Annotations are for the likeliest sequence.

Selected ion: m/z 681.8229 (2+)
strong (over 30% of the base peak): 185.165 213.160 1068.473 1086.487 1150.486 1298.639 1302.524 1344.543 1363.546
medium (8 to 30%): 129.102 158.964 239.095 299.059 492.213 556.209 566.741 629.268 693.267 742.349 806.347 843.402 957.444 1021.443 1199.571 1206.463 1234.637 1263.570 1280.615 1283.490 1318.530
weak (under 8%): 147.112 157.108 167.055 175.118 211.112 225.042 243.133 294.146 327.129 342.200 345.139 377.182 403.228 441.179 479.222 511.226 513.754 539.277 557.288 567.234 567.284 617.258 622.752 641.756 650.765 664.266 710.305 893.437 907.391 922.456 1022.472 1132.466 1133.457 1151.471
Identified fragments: 147.112 is y1, 294.146 is y2, 441.179 is y3, 556.209 is y4, 693.267 is y5, 806.347 is y6, 907.391 is y7, 1021.443 is y8, 511.226 is y8++, 1150.486 is y9, 1263.570 is y10, 213.160 is b2, 342.200 is b3, 557.288 is b5, 922.456 is b8, 129.102 is y1-H2O, 377.182 is y3-CH4SO, 492.213 is y4-CH4SO, 629.268 is y5-CH4SO, 742.349 is y6-CH4SO, 843.402 is y7-CH4SO, 957.444 is y8-CH4SO, 479.222 is y8-CH4SO++, 1086.487 is y9-CH4SO, 1132.466 is y9-H2O, 1133.457 is y9-NH3, 566.741 is y9-H2O++, 567.234 is y9-NH3++, 1199.571 is y10-CH4SO, 539.277 is b5-H2O, 185.165 is a2, 327.129 is internal ENT-H2O, 345.139 is internal ENT
Likeliest peptide: VIENTLHDM[+15.9949]M[+15.9949]K - confident
Modified residues: oxidation on M9 and oxidation on M10 | Chemical formula: C56H95N15O20S2 | Calculated monoisotopic mass: 1361.6319 Da | Precursor mass error: -0.5 ppm | Cleavages seen: 10 of 10 | Source protein: 30S ribosomal protein S3ae (rps3ae, A0A060HH27) | Organism: Nitrososphaera viennensis | Observed mass: 1361.631 Da | Order not fixed by the main ion series: none

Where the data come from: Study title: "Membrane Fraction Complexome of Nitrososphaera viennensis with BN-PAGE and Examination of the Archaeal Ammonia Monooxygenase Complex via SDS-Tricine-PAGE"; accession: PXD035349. Taxonomy: Nitrososphaera viennensis EN76. Digestion enzyme: trypsin. For these measurements the instrument was Q Exactive HF. Fragments with a clear isotope pattern were recalculated as singly charged ions.